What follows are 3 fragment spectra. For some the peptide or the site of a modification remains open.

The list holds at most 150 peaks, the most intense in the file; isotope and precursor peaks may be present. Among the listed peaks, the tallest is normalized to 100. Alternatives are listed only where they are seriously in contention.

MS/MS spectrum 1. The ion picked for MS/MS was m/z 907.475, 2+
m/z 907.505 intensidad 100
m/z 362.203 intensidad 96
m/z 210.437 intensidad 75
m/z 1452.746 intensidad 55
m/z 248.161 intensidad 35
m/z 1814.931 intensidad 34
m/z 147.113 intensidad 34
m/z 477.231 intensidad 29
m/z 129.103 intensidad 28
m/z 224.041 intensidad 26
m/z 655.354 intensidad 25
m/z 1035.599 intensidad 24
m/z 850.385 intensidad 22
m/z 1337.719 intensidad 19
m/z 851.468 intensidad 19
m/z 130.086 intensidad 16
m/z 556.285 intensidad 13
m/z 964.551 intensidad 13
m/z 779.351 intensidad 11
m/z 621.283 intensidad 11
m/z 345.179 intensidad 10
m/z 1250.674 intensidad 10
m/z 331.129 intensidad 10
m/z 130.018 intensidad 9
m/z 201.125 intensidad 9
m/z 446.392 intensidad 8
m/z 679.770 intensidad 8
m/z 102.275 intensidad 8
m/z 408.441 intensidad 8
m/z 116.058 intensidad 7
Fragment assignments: no ion series assigned
Best candidate: unknown

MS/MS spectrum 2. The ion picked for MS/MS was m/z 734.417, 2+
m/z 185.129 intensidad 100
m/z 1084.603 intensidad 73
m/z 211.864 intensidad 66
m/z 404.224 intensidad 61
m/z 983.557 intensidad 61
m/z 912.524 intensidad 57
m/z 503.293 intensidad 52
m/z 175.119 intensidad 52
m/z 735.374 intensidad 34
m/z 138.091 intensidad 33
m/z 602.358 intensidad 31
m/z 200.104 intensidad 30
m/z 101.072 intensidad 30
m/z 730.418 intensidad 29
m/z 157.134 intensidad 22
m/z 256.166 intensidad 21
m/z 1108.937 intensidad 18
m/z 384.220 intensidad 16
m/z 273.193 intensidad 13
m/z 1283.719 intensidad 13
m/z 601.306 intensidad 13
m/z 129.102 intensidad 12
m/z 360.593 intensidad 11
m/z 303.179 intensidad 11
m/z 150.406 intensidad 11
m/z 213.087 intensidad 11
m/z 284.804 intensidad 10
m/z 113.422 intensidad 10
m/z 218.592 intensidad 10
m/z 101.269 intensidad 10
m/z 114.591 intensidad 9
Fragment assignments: no ion series assigned
Best candidate: no reliable match

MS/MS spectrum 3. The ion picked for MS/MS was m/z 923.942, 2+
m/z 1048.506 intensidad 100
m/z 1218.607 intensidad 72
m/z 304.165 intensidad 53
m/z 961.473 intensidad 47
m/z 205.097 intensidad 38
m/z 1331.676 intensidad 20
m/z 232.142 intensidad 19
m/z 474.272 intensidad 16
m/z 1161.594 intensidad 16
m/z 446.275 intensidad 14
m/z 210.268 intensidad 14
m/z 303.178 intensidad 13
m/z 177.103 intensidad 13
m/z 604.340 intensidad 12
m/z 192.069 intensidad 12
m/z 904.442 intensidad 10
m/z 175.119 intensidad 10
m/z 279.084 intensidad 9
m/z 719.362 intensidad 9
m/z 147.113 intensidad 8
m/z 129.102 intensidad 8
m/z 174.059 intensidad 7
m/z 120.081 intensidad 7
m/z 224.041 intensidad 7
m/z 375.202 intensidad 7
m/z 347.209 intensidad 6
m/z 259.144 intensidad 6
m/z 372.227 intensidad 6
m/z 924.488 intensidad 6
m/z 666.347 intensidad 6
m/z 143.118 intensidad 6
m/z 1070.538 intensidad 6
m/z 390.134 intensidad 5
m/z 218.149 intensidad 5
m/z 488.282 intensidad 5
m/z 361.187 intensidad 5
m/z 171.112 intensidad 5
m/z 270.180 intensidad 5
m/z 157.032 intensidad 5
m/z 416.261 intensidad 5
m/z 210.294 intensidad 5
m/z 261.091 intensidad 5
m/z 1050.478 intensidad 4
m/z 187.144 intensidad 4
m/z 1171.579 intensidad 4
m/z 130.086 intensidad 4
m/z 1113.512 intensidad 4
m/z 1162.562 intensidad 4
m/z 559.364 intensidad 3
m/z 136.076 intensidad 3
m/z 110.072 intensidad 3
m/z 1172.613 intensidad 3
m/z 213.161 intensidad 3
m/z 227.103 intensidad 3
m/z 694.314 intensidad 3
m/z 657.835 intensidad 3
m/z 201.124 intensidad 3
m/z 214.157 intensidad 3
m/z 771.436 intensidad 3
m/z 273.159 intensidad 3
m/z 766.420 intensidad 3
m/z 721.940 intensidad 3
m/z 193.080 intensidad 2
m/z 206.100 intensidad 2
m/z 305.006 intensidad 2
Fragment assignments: no ion series assigned
Best candidate: unidentified

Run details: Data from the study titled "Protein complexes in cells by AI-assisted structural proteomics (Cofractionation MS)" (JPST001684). The specimen is from Bacillus subtilis subsp. subtilis str. 168. The proteins underwent trypsin digestion. The mass spectrometer used for acquisition was Q Exactive.